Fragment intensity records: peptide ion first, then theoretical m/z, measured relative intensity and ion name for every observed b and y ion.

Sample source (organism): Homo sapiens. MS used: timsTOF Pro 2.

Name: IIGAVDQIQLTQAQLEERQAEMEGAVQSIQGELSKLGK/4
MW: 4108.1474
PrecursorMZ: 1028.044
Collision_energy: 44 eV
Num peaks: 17
227.175 95 b_2
284.197 44 b_3
317.218 44 y_3
355.234 100 b_4
454.302 55 b_5
532.345 89 y_5
569.329 38 b_6
644.367 55 y_12++
697.388 64 b_7
757.930 62 y_15++
810.472 49 b_8
831.493 18 y_8
938.531 75 b_9
959.552 98 y_9
1072.636 55 y_10
1159.668 38 y_11
1386.795 53 y_13

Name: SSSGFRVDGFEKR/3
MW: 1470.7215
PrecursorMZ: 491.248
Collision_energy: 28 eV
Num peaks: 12
303.214 13 y_2
432.257 55 y_3
503.775 70 y_8++
577.309 13 y_9++
605.820 53 y_10++
636.346 41 y_5
649.312 29 b_12++
649.336 100 y_11++
692.852 59 y_12++
751.373 13 y_6
836.390 11 b_8
850.442 14 y_7

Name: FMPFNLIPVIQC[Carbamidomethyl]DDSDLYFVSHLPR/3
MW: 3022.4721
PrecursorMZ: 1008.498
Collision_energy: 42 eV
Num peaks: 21
272.172 43 y_2
354.711 43 y_6++
376.169 24 b_3
385.256 34 y_3
522.315 34 y_4
609.347 17 y_5
637.280 34 b_5
708.415 18 y_6
750.364 31 b_6
855.484 45 y_7
863.448 17 b_7
1018.547 19 y_8
1032.496 26 y_17++
1081.023 100 y_18++
1131.631 7 y_9
1137.565 46 y_19++
1194.107 18 y_20++
1251.128 18 y_21++
1324.662 7 y_22++
1373.189 22 y_23++
1448.717 7 y_12

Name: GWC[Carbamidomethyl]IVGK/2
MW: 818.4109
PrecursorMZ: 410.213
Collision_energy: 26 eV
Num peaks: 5
244.108 33 b_2
303.203 55 y_3
404.139 14 b_3
416.287 36 y_4
576.317 100 y_5

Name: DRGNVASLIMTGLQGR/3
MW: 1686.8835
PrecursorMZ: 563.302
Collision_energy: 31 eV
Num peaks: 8
443.200 81 b_4
473.283 52 y_4
530.305 88 y_5
631.352 27 y_6
762.393 94 y_7
813.421 100 b_8
875.477 77 y_8
926.505 50 b_9

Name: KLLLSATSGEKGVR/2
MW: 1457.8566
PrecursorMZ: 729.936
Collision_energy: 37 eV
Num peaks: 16
242.186 32 b_2
355.270 18 b_3
459.304 30 y_4
468.354 30 b_4
555.386 9 b_5
626.424 28 b_6
645.368 49 y_6
732.400 100 y_7
814.503 33 b_8
833.448 53 y_8
904.485 23 y_9
991.517 74 y_10
1104.601 23 y_11
1217.685 54 y_12
1284.752 9 b_13
1330.769 50 y_13

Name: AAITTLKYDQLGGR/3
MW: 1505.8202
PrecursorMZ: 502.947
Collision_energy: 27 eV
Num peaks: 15
289.162 52 y_3
357.213 100 b_4
402.246 20 y_4
468.749 96 y_8++
525.291 64 y_9++
530.305 86 y_5
575.814 52 y_10++
626.338 43 y_11++
645.331 41 y_6
666.862 18 b_13++
682.880 68 y_12++
808.395 71 y_7
936.490 43 y_8
1049.574 59 y_9
1251.669 46 y_11

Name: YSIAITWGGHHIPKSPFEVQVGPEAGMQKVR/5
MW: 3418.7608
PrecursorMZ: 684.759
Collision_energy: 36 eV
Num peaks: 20
251.103 46 b_2
274.187 37 y_2
359.705 64 y_6++
364.187 36 b_3
395.224 22 y_7++
435.224 32 b_4
508.271 48 y_9++
530.341 32 y_4
536.782 100 y_10++
586.316 33 y_11++
718.403 34 y_6
764.401 24 y_14++
789.440 34 y_7
886.462 63 y_16++
918.483 20 y_8
1011.515 39 b_18++
1015.535 26 y_9
1042.552 29 y_19++
1072.557 10 y_10
1171.625 19 y_11

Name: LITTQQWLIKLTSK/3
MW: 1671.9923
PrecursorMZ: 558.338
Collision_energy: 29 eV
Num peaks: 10
335.193 100 y_3
448.277 21 y_4
576.372 40 y_5
622.872 90 y_10++
673.396 47 y_11++
689.456 17 y_6
723.919 45 y_12++
802.540 48 y_7
988.619 57 y_8
1116.678 40 y_9

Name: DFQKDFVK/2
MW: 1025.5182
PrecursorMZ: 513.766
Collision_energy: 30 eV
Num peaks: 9
246.181 37 y_2
391.161 39 b_3
393.250 38 y_3
508.277 70 y_4
519.256 25 b_4
634.283 100 b_5
636.372 47 y_5
764.430 78 y_6
781.352 39 b_6

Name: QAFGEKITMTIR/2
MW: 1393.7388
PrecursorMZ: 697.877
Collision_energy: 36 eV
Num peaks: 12
288.203 52 y_2
347.171 61 b_3
520.291 47 y_4
621.339 20 y_5
734.423 100 y_6
774.414 44 b_7
862.518 72 y_7
991.560 42 y_8
1006.503 45 b_9
1048.582 33 y_9
1195.650 41 y_10
1266.688 34 y_11

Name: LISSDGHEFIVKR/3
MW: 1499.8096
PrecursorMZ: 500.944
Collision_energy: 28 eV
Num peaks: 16
303.214 30 y_2
402.282 21 y_3
464.772 27 y_7++
493.283 22 y_8++
515.366 12 y_4
550.796 62 y_9++
594.312 40 y_10++
637.828 100 y_11++
662.435 32 y_5
694.370 11 y_12++
791.477 20 y_6
928.536 5 y_7
985.558 14 y_8
986.458 11 b_9
1100.585 29 y_9
1187.617 18 y_10

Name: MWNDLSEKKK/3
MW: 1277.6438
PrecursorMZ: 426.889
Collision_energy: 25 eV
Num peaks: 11
275.208 54 y_2
318.127 88 b_2
424.248 57 y_7++
481.269 54 y_8++
532.345 64 y_4
547.197 100 b_4
574.309 99 y_9++
619.377 34 y_5
732.461 57 y_6
847.488 58 y_7
961.531 68 y_8

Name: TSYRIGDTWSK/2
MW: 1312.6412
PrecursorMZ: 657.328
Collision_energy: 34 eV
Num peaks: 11
234.145 100 y_2
420.224 88 y_3
508.251 18 b_4
521.272 64 y_4
621.336 51 b_5
678.357 32 b_6
693.320 9 y_6
793.384 37 b_7
894.432 10 b_8
1080.511 9 b_9
1167.543 10 b_10